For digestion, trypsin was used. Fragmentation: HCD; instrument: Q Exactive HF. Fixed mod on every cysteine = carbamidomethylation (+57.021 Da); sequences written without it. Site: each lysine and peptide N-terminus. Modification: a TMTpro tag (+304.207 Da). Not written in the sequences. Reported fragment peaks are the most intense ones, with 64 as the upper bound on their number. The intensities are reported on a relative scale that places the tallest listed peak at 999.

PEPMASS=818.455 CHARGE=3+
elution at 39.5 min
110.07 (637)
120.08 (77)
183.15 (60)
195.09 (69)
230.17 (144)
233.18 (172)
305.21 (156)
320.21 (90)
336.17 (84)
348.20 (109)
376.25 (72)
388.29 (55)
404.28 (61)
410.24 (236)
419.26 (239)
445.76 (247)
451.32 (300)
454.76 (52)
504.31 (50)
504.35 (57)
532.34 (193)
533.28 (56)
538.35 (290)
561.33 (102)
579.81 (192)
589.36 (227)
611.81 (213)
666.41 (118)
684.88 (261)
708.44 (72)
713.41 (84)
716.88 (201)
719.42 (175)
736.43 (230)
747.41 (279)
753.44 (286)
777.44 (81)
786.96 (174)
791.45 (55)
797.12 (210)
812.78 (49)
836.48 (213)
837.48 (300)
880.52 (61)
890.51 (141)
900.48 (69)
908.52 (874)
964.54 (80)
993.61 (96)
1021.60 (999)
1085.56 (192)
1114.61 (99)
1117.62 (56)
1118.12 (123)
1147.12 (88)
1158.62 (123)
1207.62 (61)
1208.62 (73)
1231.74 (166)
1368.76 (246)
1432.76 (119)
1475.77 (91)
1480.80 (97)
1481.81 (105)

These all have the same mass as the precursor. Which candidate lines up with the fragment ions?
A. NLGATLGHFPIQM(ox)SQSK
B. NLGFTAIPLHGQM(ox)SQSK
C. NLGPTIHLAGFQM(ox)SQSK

Choose B, NLGFTAIPLHGQM(ox)SQSK.

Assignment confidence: 0.99
Peak assignments: 451.32: y1, 538.35: y2, 666.41: y3, 753.44: y4, 900.48: y5, 1085.56: y7, 611.81: y8^2, 1432.76: y10, 716.88: y10^2, 419.26: b1, 532.34: b2, 589.36: b3, 736.43: b4, 837.48: b5, 908.52: b6, 1021.60: b7, 1231.74: b9, 713.41: b11^2, 777.44: b12^2, 836.48: y5-CH4SO, 964.54: y6-CH4SO, 1158.62: y8-CH4SO, 579.81: y8-CH4SO^2, 1368.76: y10-CH4SO, 684.88: y10-CH4SO^2, 890.51: b6-H2O, 504.35: a2, 708.44: a4, 880.52: a6, 993.61: a7, 797.12: precursor-CH4SO^3, 812.78: precursor-NH3^3, 195.09: int HG, 348.20: int PLH, 533.28: int PLHGQ, 110.07: imm(H), 120.08: imm(F), 305.21: tag ion